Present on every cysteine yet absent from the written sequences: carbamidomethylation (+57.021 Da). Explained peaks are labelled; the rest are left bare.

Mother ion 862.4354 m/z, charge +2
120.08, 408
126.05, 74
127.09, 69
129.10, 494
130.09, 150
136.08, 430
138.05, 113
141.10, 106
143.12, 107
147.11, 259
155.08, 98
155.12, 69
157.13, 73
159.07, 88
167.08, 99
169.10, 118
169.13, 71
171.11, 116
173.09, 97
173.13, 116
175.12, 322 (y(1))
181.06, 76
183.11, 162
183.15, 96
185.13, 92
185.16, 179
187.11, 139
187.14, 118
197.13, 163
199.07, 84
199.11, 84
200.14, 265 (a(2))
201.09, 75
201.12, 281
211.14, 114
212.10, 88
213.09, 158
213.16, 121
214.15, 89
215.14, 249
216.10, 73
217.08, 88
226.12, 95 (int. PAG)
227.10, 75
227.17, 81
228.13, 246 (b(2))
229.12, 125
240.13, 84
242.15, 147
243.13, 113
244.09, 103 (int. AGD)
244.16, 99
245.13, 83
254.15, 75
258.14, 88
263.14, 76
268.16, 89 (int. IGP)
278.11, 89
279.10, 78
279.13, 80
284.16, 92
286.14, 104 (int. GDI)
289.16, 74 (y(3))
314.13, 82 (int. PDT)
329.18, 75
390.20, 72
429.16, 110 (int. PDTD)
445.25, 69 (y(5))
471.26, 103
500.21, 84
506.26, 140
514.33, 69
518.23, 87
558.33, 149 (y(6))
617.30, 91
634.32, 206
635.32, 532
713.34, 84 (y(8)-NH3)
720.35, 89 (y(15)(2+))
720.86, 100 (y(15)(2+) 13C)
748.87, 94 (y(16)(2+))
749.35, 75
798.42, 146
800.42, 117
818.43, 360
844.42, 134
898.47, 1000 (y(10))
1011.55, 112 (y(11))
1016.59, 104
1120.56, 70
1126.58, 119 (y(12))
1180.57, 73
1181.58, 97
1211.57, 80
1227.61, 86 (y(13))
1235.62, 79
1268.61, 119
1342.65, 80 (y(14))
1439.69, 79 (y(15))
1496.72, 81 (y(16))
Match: NIGPDTDIPAGDIGVGGR 99%
PTMs: none
Molecular formula: C72H118N22O27
Monoisotopic mass: 1722.8537 Da
Precursor mass error: +1.5 ppm
Explained intensity: 27%
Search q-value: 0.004
Precursor neutral mass: 1722.856 Da
Order taken from the database: N1-I2, P9-D12, G14-V15

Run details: For digestion, trypsin was used. Instrument = Q Exactive Plus; fragmentation = HCD.